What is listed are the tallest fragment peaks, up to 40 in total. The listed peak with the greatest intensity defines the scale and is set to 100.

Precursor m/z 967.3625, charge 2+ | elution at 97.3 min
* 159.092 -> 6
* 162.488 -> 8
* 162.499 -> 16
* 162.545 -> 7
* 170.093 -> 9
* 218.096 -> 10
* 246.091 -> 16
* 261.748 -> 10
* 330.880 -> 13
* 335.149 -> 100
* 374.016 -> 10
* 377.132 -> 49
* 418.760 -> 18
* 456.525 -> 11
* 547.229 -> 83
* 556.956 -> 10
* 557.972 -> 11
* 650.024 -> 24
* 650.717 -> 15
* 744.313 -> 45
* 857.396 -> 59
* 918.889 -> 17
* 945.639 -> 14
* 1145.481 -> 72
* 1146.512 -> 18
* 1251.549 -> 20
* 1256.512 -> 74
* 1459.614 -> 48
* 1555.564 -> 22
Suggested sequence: NMMWQC(+57.02)QLS(+79.97)QPDC(+57.02)R
Confidence: 99%
Modifications: carbamidomethylation on C6, phosphorylation on S9 and carbamidomethylation on C13; Molecular formula: C74H117N24O27PS4; Error: -1.9 ppm; Backbone bonds with an ion: 4 of 13; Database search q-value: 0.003; Protein match: Ankyrin repeat and sterile alpha motif domain-containing protein 1B-like isoform X11 (LOC113048150, A0A6P6JZW4); Protein positions: 12-25; Precursor neutral mass: 1932.710 Da; Residues the ladder does not order: N1-M2, W4-Q10, P11-D12, C13-R14
Fragment ions:
159.092,imm W
218.096,a2
246.091,b2
335.149,y2
377.132,b3
547.229,y4
744.313,y6-H3PO4
857.396,y7-H3PO4
1145.481,y9-H3PO4
1459.614,y11-H3PO4

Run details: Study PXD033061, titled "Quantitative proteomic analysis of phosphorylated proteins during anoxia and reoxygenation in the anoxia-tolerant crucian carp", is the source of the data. The biological material was derived from Carassius carassius. Proteins were cut into peptides with trypsin. Spectra from Q Exactive.